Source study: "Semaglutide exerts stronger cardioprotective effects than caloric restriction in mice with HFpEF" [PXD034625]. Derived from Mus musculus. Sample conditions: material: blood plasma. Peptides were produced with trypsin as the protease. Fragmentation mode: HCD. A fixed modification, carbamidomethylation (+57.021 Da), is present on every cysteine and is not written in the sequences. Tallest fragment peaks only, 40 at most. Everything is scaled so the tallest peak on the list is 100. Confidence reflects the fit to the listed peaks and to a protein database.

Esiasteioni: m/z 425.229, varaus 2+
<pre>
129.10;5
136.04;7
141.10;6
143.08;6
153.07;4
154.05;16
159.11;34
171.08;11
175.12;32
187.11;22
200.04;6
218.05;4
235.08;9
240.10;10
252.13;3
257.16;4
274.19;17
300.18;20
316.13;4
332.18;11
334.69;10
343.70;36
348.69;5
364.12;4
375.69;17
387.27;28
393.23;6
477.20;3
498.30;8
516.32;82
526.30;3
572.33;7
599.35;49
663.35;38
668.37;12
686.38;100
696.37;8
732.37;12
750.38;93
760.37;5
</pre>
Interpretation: VSM(+15.99)ELVR - confident
PTMs: oxidation on M3
Molecular formula: C35H64N10O12S
Intensity explained: 83%
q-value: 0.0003
Taxon: Mus musculus
Precursor neutral mass: 848.443 Da
Ion assignments: a2 at 159.11; y1 at 175.12; b2 at 187.11; internal-SM(+15.99) at 235.08; y2-NH3 at 257.16; y2 at 274.19; y5-CH4SO++ at 300.18; b3-H2O at 316.13; y5++ at 332.18; y6-CH4SO++ at 343.70; internal-SM(+15.99)E at 364.12; y6++ at 375.69; y3 at 387.27; prec-CH4SO++ at 393.23; internal-SM(+15.99)EL at 477.20; y4-H2O at 498.30; y4 at 516.32; y5-CH4SO at 599.35; y5 at 663.35; y6-CH4SO at 686.38; y6-H2O at 732.37; y6 at 750.38